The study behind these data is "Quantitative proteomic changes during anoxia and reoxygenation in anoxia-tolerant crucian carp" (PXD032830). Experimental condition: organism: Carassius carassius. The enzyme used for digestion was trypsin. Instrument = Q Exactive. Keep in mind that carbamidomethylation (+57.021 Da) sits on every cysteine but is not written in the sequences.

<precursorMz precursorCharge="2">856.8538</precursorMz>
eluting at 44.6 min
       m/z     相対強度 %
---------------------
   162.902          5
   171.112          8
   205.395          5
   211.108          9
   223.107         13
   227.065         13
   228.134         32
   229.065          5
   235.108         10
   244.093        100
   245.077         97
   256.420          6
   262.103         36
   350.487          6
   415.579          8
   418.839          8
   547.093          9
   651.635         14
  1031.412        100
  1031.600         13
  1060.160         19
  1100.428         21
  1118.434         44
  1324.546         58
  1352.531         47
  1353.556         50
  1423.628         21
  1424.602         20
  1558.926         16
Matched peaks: y2 = 262.103; b9 = 1031.412; b10 = 1118.434; b12 = 1352.531; y2-18 = 244.093; y2-17 = 245.077; b10-18 = 1100.428; a12 = 1324.546; AV internal = 171.112; VQ internal = 228.134; YA internal = 235.108
Possible sequences:
#1 GSSYRDSYDSYAVQD 90%
Modifications: none | Chemical formula: C72H101N19O30 | Monoisotopic mass: 1711.6962 Da | Precursor mass error: -1.8 ppm | Cleavages seen: 4 of 14 | Observed mass: 1711.693 Da | Order taken from the database: G1-D9, Y11-A12, Q14-D15